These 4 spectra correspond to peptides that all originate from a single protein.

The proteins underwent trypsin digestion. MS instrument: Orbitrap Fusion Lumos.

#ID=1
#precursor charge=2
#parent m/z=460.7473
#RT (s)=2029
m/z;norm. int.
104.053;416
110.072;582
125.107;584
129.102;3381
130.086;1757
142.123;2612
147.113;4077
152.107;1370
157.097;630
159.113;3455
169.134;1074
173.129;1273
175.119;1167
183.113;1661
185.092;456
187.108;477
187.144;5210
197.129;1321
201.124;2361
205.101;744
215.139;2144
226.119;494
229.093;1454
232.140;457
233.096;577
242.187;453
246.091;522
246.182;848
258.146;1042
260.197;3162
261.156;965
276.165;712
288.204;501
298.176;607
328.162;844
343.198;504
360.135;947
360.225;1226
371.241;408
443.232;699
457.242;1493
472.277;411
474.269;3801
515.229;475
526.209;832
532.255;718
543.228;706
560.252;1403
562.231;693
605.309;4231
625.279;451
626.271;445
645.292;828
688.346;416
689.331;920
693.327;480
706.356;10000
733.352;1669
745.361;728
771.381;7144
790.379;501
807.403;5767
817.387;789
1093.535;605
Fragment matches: y1+ = 147.113 | y2+ = 246.182 | y3+ = 360.225 | y4+ = 474.269 | y5+ = 605.309 | y6+ = 706.356 | y7+ = 807.403 | b2+ = 215.139 | y1-H2O+ = 129.102 | y1-NH3+ = 130.086 | y3-NH3+ = 343.198 | y4-NH3+ = 457.242 | y6-H2O+ = 688.346 | y6-NH3+ = 689.331 | y7-NH3+ = 790.379 | b2-H2O+ = 197.129 | b3-H2O+ = 298.176 | a2+ = 187.144 | internal-TM-CO = 205.101 | internal-NN = 229.093 | internal-TM = 233.096 | internal-MN = 246.091 | internal-NNV = 328.162 | internal-MNN = 360.135 | imm M = 104.053
Best candidate: LTTMNNVK
Estimated confidence: confident, 99%

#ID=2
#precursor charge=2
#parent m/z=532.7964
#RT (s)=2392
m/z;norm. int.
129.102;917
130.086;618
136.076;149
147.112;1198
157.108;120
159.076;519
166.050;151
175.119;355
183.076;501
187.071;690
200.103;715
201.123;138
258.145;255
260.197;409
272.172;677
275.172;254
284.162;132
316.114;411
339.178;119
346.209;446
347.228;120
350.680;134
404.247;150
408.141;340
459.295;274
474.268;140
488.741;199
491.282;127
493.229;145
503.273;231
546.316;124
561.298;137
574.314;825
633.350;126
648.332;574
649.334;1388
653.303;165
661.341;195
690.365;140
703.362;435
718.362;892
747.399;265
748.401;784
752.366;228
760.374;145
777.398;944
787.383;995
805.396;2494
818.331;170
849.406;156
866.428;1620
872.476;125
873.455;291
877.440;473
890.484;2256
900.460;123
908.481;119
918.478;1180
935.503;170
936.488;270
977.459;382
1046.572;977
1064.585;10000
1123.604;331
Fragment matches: y1+ = 147.112 | y2+ = 260.197 | y3+ = 347.228 | y4+ = 404.247 | y5+ = 491.282 | y7+ = 633.350 | y9+ = 908.481 | b4+ = 503.273 | b5+ = 574.314 | b6+ = 661.341 | b7+ = 718.362 | b8+ = 805.396 | b9+ = 918.478 | y1-H2O+ = 129.102 | y1-NH3+ = 130.086 | b7-H2O++ = 350.680 | b8-H2O+ = 787.383 | b9-H2O+ = 900.460 | a5+ = 546.316 | a7+ = 690.365 | a8+ = 777.398 | a9+ = 890.484 | parent+ = 1064.585 | internal-GSL = 258.145
Best candidate: RQFAASGSLK
Estimated confidence: confident, 99%
Likely interfering peptide: DAEVSSAVER [z=2] - y1+ = 175.119 | b2+ = 187.071 | b3+ = 316.114 | y4+ = 474.268 | y5+ = 561.298 | y6+ = 648.332 | y7+ = 747.399

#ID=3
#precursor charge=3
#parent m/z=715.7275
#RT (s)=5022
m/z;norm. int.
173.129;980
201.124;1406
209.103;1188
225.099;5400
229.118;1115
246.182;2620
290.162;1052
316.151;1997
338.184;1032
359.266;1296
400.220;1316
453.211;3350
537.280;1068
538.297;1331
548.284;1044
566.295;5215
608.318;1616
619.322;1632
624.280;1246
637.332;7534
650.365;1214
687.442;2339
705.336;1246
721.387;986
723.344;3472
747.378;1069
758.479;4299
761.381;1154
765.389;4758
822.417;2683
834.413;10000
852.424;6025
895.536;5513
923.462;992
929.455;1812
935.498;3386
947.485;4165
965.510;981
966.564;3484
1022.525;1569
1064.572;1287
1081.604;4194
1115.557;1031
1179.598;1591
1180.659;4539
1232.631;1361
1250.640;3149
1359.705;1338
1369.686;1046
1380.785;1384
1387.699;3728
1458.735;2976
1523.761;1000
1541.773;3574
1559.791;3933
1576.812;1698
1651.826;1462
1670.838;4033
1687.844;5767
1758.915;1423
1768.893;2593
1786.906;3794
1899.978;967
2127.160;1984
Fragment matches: y2+ = 246.182 | y3+ = 359.266 | y6+ = 687.442 | y7+ = 758.479 | y8+ = 895.536 | y10+ = 1081.604 | y13+ = 1380.785 | b2+ = 225.099 | b3+ = 338.184 | b4+ = 453.211 | b5+ = 566.295 | b6+ = 637.332 | b7+ = 765.389 | b8+ = 852.424 | b9+ = 965.510 | b10+ = 1064.572 | b11+ = 1179.598 | b12+ = 1250.640 | b13+ = 1387.699 | b14+ = 1458.735 | b15+ = 1559.791 | b16+ = 1687.844 | b17+ = 1786.906 | b5-H2O+ = 548.284 | b6-H2O+ = 619.322 | b7-H2O+ = 747.378 | b8-H2O+ = 834.413 | b12-H2O+ = 1232.631 | b13-H2O+ = 1369.686 | b15-H2O+ = 1541.773 | b17-H2O+ = 1768.893 | a5+ = 538.297 | a13+ = 1359.705 | a17+ = 1758.915 | internal-SI-CO = 173.129 | internal-SI = 201.124 | internal-AH = 209.103 | internal-ID = 229.118 | internal-SID = 316.151 | internal-LAQS = 400.220
Best candidate: HSIDLAQSIVDAHATQVLVK
Estimated confidence: confident, 99%

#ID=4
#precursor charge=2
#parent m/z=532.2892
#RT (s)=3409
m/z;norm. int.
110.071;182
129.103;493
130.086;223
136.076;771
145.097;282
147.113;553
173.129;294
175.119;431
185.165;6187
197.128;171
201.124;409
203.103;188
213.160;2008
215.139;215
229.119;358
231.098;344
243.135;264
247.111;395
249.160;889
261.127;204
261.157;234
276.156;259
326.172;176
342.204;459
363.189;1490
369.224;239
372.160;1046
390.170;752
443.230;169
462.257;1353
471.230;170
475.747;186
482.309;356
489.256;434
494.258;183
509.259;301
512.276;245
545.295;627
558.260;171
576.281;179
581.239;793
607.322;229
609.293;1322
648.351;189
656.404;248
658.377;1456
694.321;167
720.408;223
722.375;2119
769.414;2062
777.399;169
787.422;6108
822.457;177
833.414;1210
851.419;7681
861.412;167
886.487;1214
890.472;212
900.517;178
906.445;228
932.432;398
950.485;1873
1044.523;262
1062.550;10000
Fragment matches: y1+ = 147.113 | y2+ = 276.156 | y3+ = 363.189 | y4+ = 462.257 | y5+ = 609.293 | y6+ = 722.375 | y7+ = 851.419 | y8+ = 950.485 | y8++ = 475.747 | b2+ = 213.160 | b3+ = 342.204 | y1-H2O+ = 129.103 | y1-NH3+ = 130.086 | y5-CH4SO+ = 545.295 | y6-CH4SO+ = 658.377 | y7-CH4SO+ = 787.422 | y7-H2O+ = 833.414 | y8-CH4SO+ = 886.487 | a2+ = 185.165 | internal-VE-CO = 201.124 | internal-EL-CO = 215.139 | internal-VE = 229.119 | internal-EL = 243.135 | internal-M[+15.9949]V = 247.111 | internal-LM[+15.9949] = 261.127 | internal-ELM[+15.9949]-H2O = 372.160 | internal-ELM[+15.9949] = 390.170
Best candidate: LVELM[+15.9949]VSEK
Estimated confidence: confident, 99%

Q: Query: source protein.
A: Sperm-associated antigen 6 (g.19714, A0A1B6F7E2, Cuerna arida).

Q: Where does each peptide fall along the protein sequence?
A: HSIDLAQSIVDAHATQVLVK (197-216), LTTMNNVK (217-224), LVELMVSEK (383-391), RQFAASGSLK (448-457).

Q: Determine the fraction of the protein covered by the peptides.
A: The peptides cover 47 of the 530 residues, i.e. 9%.